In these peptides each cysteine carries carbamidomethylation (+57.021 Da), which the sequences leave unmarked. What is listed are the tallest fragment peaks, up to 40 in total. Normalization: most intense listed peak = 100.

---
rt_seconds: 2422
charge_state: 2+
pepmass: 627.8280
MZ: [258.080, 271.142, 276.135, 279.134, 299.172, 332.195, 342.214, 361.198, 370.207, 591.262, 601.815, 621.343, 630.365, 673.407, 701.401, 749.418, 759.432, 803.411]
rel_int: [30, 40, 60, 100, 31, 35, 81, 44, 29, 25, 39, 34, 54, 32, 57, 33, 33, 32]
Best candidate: AAAGVFLAFQYP
Est. probability: 0.90
PTMs: none
Chemical formula: C62H87N13O15
Neutral mass: 1253.641 Da
Peptide ends: one end was not made by the enzyme
Ions assigned: {"b4": 271.142, "y2": 279.134, "int. AAGV": 299.172, "a5": 342.214, "b5": 370.207, "b7": 630.365, "a8": 673.407, "b8": 701.401}

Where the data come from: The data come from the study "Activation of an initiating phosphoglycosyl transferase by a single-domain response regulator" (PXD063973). The sample under study is from Myxococcus xanthus DK 1622. Experimental condition: strain: DK1622 background; material: cells. The peptides come from proteins digested with trypsin. MS instrument: Orbitrap Exploris 480 | fragmentation: HCD.